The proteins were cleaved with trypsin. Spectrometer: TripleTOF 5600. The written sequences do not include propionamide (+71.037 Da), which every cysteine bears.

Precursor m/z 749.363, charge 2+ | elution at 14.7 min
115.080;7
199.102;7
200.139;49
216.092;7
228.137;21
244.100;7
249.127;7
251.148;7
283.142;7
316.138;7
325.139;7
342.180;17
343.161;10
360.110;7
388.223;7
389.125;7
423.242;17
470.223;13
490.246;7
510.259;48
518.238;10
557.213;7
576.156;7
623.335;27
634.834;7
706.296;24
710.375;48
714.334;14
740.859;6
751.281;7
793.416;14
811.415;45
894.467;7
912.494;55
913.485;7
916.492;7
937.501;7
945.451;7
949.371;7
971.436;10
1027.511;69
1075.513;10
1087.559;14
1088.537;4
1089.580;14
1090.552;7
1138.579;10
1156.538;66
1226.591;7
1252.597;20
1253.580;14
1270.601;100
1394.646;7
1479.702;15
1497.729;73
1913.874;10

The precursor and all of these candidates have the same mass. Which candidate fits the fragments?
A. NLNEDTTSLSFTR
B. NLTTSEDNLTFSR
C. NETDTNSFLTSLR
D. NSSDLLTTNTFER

Selected: A, NLNEDTTSLSFTR.

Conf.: near certain, 99%
Fragment annotation: a2 (200.139) | b2 (228.137) | internal-FT (249.127) | b3 (342.180) | y3 (423.242) | y4 (510.259) | y6 (710.375) | precursor-NH3++ (740.859) | y7-H2O (793.416) | y7 (811.415) | y8-H2O (894.467) | y8 (912.494) | b9-NH3 (971.436) | y9 (1027.511) | b10 (1075.513) | y10 (1156.538) | y11-H2O (1252.597) | y11-NH3 (1253.580) | y11 (1270.601) | precursor (1497.729)